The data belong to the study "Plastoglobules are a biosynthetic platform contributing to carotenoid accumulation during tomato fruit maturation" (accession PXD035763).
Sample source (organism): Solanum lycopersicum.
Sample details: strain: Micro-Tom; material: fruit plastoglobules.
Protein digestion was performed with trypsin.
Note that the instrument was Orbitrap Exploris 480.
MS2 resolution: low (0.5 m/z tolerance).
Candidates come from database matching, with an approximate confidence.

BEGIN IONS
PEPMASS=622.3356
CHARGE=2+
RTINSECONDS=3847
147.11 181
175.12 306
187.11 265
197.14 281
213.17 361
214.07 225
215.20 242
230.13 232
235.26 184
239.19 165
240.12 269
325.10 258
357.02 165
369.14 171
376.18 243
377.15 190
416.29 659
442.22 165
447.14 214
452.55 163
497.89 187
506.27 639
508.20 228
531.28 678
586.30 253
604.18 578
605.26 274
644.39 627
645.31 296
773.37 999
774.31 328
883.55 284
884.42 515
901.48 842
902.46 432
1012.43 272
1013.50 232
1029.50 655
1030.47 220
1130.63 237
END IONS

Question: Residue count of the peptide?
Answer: 10 residues.

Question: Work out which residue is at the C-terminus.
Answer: Arginine [R].

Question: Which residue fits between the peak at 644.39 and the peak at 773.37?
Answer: The peaks are 128.98 apart, matching glutamate (E) with residue mass 129.04.

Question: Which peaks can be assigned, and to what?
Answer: 175.12 y1; 416.29 y3; 531.28 y4; 644.39 y5; 773.37 y6; 901.48 y7; 1029.50 y8; 1130.63 y9; 215.20 b2; 883.55 y7-18; 884.42 y7-17; 442.22 y7-18^2; 1012.43 y8-17; 197.14 b2-18; 325.10 b3-18; 187.11 a2; 645.31 y5+i; 774.31 y6+i; 902.46 y7+i; 1030.47 y8+i

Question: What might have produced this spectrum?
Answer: LTQQEIDQLR (99%)

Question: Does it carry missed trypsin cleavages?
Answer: No, none.

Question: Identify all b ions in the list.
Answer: b2.

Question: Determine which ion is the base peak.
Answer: m/z 773.37 is assigned as y6, that is, the last 6 residues (EIDQLR), charge 1+.